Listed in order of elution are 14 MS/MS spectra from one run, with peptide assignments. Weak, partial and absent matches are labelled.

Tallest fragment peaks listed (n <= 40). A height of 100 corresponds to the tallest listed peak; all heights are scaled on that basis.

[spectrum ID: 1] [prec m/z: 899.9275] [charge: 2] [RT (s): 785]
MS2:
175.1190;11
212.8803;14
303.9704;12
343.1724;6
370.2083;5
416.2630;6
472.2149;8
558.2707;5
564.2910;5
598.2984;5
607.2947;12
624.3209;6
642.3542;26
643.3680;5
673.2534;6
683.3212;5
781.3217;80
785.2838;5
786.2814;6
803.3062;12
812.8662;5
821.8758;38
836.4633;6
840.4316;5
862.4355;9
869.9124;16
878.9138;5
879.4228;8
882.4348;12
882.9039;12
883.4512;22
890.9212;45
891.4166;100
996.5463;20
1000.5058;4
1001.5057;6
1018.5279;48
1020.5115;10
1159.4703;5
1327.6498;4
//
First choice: RGEEGHDPKEPEQLR with a sodium ion in place of a proton (+21.982 Da); the site is not settled 90%
Explained peaks:
ion	m/z
y1	175.1190
b3	343.1724
y3	416.2630
b4	472.2149
y9-H2O++	558.2707
y5	642.3542
b7	781.3217
b14++	812.8662
y14++	821.8758
parent-H2O++	890.9212
parent-NH3++	891.4166
y8-NH3	1001.5057
y8	1018.5279

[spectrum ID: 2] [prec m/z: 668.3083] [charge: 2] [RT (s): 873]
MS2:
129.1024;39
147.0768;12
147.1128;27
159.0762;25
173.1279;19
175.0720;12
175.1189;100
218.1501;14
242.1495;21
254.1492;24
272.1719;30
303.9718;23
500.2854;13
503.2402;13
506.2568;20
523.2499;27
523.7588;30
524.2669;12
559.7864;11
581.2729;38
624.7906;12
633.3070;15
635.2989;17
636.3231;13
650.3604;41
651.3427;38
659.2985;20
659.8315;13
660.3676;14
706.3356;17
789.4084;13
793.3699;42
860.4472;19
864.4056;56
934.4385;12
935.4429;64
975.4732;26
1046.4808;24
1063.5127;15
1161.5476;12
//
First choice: SSN[Deamidated]ADAEEKLDR 99%
PTMs: deamidation on N3
Molecular formula: C52H86N16O25
Intensity explained: 31%
Order not fixed by the main ion series: E8-D11
Explained peaks:
ion	m/z
a2	147.0768
b2	175.0720
y1	175.1189
y9++	523.7588
y10++	581.2729
y11++	624.7906
parent-H2O++	659.2985
y5	660.3676
y6	789.4084
y7	860.4472
y8	975.4732
y10	1161.5476

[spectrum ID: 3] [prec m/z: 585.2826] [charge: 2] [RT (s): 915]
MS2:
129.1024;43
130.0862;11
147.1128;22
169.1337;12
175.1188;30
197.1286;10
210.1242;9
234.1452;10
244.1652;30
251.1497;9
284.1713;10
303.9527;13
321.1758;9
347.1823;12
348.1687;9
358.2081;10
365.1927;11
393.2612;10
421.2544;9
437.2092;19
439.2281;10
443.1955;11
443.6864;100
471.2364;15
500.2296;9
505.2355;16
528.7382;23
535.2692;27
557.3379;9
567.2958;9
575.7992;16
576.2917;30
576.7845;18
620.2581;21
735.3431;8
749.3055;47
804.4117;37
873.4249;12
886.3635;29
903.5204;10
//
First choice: LGIHEDSQN[Deamidated]R 90% / LGIHEDSQ[Deamidated]NR 5%
PTMs: deamidation on N9
Molecular formula: C47H76N16O19
Intensity explained: 39%
Order not fixed by the main ion series: S7-N9
Explained peaks (first sequence):
ion	m/z
y1	175.1188
a4	393.2612
b4	421.2544
y7++	443.6864
y8++	500.2296
y4	505.2355
y9++	528.7382
y5	620.2581
y6	749.3055
y7	886.3635

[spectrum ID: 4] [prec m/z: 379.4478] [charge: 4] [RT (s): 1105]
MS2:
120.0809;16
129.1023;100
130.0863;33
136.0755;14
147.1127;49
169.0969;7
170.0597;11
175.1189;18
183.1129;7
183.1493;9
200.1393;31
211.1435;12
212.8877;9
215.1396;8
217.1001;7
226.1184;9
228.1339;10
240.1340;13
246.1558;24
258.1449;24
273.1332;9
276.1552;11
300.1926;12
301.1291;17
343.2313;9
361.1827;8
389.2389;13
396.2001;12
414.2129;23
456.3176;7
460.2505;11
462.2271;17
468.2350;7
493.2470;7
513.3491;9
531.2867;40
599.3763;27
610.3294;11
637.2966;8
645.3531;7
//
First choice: LKE[Dehydrated]C[Carbamidomethyl]C[Carbamidomethyl]DKPLLEK 20% / LKEC[Carbamidomethyl]C[Carbamidomethyl]D[Dehydrated]KPLLEK 20%
Explained peaks (first sequence):
ion	m/z
y1-H2O	129.1023
y1-NH3	130.0863
y1	147.1127
y2-H2O	258.1449
y2	276.1552
y5++	300.1926
y3	389.2389
y5	599.3763
y10++	637.2966

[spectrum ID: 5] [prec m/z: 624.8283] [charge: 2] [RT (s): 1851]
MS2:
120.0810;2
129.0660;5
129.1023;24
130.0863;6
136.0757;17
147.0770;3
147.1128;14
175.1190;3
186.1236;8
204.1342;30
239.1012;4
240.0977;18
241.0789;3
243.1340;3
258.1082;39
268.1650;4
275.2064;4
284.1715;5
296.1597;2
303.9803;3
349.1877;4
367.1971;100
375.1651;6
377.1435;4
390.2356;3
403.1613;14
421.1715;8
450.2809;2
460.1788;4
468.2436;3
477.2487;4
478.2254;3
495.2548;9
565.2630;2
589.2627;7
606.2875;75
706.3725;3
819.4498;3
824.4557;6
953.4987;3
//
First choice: no peptide assigned

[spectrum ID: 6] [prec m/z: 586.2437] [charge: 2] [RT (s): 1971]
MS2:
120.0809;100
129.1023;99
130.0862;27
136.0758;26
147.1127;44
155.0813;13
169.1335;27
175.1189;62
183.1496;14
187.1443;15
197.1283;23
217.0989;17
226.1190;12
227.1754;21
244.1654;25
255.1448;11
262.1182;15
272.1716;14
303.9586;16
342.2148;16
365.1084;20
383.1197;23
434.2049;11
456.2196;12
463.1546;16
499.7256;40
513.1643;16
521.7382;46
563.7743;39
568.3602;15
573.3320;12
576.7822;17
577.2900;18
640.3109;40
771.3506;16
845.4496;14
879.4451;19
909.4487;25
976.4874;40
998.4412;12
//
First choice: DN[Ammonia-loss]STMGYMAAK 35%
Explained peaks:
ion	m/z
y1-H2O	129.1023
y1-NH3	130.0862
Imm-Y	136.0758
y1	147.1127
b4-H2O	383.1197
y6	640.3109
y7	771.3506

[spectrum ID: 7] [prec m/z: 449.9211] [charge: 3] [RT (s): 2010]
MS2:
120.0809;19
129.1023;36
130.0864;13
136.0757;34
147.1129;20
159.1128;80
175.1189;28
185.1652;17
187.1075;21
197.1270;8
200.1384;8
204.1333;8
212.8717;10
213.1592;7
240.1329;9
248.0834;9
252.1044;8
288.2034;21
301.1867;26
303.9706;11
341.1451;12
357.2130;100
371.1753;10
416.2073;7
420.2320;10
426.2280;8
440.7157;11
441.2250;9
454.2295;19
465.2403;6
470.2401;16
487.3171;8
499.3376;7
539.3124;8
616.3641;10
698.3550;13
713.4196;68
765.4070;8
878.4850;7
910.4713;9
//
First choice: KQ[Ammonia-loss]MVIDVLHPGK 70%
Explained peaks:
ion	m/z
y1-H2O	129.1023
y1-NH3	130.0864
y1	147.1129
y2-NH3	187.1075
y2	204.1333
b2	240.1329
y3	301.1867
b3	371.1753
y4-H2O	420.2320
b4	470.2401
b6	698.3550

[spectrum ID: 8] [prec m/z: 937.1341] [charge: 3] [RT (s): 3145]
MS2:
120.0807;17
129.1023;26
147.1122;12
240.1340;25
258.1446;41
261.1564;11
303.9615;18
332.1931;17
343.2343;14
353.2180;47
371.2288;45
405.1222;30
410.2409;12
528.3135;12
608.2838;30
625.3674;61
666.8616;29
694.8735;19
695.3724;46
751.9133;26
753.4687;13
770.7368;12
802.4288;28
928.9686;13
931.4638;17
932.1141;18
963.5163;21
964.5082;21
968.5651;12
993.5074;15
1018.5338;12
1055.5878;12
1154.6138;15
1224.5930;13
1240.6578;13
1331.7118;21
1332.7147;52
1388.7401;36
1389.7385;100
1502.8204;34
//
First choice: C[Pyro-carbamidomethyl]FNPPPKPEPFQFGQSSQKPPVAGGK 40%
Explained peaks:
ion	m/z
Imm-F	120.0807
y1-H2O	129.1023
y1	147.1122
y3	261.1564
y4	332.1931
b3	405.1222
y6	528.3135
y7	625.3674
y8	753.4687
y23+++	802.4288
parent-NH3+++	931.4638
y10	968.5651
y19++	993.5074
y11	1055.5878
y22++	1154.6138
y13	1240.6578

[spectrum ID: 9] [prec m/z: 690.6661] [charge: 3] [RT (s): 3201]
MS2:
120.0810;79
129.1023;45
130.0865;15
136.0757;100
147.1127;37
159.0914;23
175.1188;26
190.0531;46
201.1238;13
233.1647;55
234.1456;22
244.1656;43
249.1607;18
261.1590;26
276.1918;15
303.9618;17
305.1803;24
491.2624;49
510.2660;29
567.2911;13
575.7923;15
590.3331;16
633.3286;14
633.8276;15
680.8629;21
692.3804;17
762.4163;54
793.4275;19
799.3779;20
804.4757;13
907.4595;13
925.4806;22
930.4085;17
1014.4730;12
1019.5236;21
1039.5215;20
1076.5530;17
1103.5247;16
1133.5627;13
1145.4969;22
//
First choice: LFTAHNN[Deamidated]MTNYATVWASK 50% / LFTAHN[Deamidated]NMTNYATVWASK 45%
Explained peaks (first sequence):
ion	m/z
Imm-F	120.0810
y1-H2O	129.1023
y1-NH3	130.0865
Imm-Y	136.0757
y1	147.1127
Imm-W	159.0914
int. TV	201.1238
a2	233.1647
y2	234.1456
b2	261.1590
y3	305.1803
y4	491.2624
y5	590.3331
y7	762.4163
b7	799.3779
y8-H2O	907.4595
y8	925.4806
b8	930.4085
y9	1039.5215
b10	1145.4969

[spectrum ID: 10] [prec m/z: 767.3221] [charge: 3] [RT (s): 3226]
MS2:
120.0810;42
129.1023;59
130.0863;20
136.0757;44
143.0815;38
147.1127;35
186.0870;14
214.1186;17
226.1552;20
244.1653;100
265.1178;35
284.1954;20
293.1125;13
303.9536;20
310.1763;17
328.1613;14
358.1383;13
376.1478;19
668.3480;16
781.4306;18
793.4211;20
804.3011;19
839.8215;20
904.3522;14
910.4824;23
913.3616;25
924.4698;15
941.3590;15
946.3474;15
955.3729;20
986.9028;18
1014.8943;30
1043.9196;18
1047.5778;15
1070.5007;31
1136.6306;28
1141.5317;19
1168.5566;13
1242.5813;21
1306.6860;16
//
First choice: AAANFFSASC[Carbamidomethyl]VPC[Carbamidomethyl]ADQSSFPK + a calcium ion in place of two protons (+37.947 Da) (site open) 40%
Explained peaks:
ion	m/z
Imm-F	120.0810
y1-H2O	129.1023
y1-NH3	130.0863
b2	143.0815
y1	147.1127
b3	214.1186
y2-H2O	226.1552
y2	244.1653
b4	328.1613
y15++	839.8215
y16-H2O++	904.3522
y16++	913.3616
y17++	986.9028
y18++	1043.9196

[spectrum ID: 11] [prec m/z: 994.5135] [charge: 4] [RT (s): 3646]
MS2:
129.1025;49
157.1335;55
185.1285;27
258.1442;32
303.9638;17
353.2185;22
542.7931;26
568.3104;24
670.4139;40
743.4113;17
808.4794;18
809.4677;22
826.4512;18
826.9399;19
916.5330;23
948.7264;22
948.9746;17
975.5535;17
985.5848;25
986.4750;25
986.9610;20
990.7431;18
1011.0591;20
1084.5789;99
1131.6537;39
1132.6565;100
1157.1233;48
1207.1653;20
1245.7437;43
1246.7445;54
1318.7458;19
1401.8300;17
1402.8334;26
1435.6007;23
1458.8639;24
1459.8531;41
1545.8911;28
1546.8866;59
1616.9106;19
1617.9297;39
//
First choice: no confident match

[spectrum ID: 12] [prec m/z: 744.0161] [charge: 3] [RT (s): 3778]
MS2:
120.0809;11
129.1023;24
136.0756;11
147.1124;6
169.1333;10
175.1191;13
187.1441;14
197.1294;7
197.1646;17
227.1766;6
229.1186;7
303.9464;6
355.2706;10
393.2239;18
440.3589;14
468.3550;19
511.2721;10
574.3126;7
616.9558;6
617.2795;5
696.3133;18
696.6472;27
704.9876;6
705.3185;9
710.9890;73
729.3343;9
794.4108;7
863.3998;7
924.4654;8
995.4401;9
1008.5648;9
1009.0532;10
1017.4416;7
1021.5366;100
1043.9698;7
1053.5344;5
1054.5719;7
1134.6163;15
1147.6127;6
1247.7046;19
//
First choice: VPADTEVVC[Carbamidomethyl]APPTAYIDFAR, carrying a potassium ion in place of a proton (+37.956 Da) at an undetermined site 35%
Explained peaks:
ion	m/z
Imm-F	120.0809
Imm-Y	136.0756
a2	169.1333
y1	175.1191
b2	197.1294
y3	393.2239
y19+++	710.9890
y18++	1017.4416
y9	1053.5344

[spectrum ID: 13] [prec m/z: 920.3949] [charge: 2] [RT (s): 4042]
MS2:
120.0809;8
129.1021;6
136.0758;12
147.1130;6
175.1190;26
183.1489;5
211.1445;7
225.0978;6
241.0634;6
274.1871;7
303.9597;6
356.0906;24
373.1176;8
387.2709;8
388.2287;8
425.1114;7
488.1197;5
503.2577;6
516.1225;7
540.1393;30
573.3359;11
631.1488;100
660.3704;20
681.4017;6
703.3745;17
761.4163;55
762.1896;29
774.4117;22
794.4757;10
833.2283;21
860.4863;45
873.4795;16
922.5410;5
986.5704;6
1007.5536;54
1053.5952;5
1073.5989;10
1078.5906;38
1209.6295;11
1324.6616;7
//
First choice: C[Pyro-carbamidomethyl]PDC[Carbamidomethyl]DMAFVTSGELVR 75%
Explained peaks:
ion	m/z
Imm-F	120.0809
y1	175.1190
b2	241.0634
y2	274.1871
b3	356.0906
int. PDC[Carbamidomethyl]	373.1176
y3	387.2709
b4	516.1225
y5	573.3359
b5	631.1488
y6	660.3704
y7	761.4163
b6	762.1896
b7	833.2283
y8	860.4863
y9	1007.5536
y10	1078.5906
y11	1209.6295
y12	1324.6616

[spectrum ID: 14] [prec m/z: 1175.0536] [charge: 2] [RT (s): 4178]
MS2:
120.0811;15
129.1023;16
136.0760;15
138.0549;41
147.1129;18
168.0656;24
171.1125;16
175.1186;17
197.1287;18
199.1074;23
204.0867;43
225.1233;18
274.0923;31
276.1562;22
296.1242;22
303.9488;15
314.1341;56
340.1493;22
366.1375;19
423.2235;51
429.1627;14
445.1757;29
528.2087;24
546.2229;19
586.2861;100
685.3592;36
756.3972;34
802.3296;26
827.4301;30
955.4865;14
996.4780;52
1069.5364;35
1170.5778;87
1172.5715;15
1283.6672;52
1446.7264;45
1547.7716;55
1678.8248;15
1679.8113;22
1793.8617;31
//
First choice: ELDPTN[Deamidated]MTYITNQAAVYFEK 95%
PTMs: deamidation on N6
Molecular formula: C105H157N23O36S
Intensity explained: 78%
Order not fixed by the main ion series: E1-D3, P4-T5
Explained peaks:
ion	m/z
Imm-F	120.0811
y1-H2O	129.1023
Imm-Y	136.0760
y1	147.1129
int. AV	171.1125
int. PT	199.1074
b2-H2O	225.1233
y2	276.1562
int. DPT-H2O	296.1242
int. DPT	314.1341
b3-H2O	340.1493
y3	423.2235
int. DPTN[Deamidated]	429.1627
int. PTN[Deamidated]M	445.1757
int. PTN[Deamidated]MT	546.2229
y4	586.2861
y5	685.3592
y6	756.3972
b7	802.3296
y7	827.4301
y8	955.4865
y17++	996.4780
y9	1069.5364
y10	1170.5778
y11	1283.6672
y12	1446.7264
y13	1547.7716
y14	1678.8248
y15	1793.8617

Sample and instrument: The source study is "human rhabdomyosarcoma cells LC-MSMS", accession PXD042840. The origin of the sample is Homo sapiens. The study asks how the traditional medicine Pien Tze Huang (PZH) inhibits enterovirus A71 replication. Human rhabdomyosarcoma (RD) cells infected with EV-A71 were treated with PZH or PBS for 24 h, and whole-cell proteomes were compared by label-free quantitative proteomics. Conditions of this sample: strain: RD cell line; EV-A71 strain H; material: cells; medium: DMEM with 2% FBS; treatment: EV-A71 infection + Pien Tze Huang; dose: 20 µg/mL Pien Tze Huang; MOI 0.01; time: 24 h. The protease used was trypsin. How were the spectra acquired? On Q Exactive HF, using HCD.